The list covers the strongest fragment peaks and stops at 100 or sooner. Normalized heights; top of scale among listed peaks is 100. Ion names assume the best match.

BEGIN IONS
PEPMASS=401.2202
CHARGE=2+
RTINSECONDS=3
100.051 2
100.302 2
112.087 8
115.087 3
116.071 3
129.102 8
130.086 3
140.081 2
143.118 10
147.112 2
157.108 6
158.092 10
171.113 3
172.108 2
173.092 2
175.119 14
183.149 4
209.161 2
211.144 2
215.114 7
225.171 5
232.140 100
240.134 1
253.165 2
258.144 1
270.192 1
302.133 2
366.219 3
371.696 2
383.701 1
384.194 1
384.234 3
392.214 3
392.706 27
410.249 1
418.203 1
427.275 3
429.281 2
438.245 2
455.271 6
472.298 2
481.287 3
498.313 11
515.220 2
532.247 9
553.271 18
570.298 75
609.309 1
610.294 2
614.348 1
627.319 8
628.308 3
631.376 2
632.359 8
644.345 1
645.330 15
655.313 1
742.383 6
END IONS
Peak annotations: 175.119 y1 | 232.140 y2 | 418.203 y4 | 532.247 y5 | 645.330 y6 | 270.192 b2 | 384.234 b3 | 455.271 b4 | 570.298 b5 | 627.319 b6 | 157.108 y1-H2O | 158.092 y1-NH3 | 215.114 y2-NH3 | 515.220 y5-NH3 | 628.308 y6-NH3 | 253.165 b2-NH3 | 438.245 b4-NH3 | 553.271 b5-NH3 | 609.309 b6-H2O | 610.294 b6-NH3 | 427.275 a4 | 392.214 p-H2O²⁺ | 392.706 p-NH3²⁺ | 112.087 imm(R-NH3)
Proposed peptide: RLNADGR (confidence 99%)
Modifications: none
Molecular formula: C31H56N14O11
Calculated monoisotopic mass: 800.4253 Da
Precursor error: +0.7 ppm
Share of listed intensity explained: 75%
Bonds covered: 6 of 6
Taxon: Homo sapiens
Neutral mass: 800.426 Da

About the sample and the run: Sample organism: Homo sapiens. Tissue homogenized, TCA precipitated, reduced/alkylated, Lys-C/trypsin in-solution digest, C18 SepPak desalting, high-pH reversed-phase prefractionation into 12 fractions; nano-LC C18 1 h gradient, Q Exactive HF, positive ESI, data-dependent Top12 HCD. Experimental condition: material: right atrium biopsy; clinical group: mitral valve regurgitation; fraction: 4. Protein digestion was performed with trypsin. Tandem mass spectra were obtained by HCD.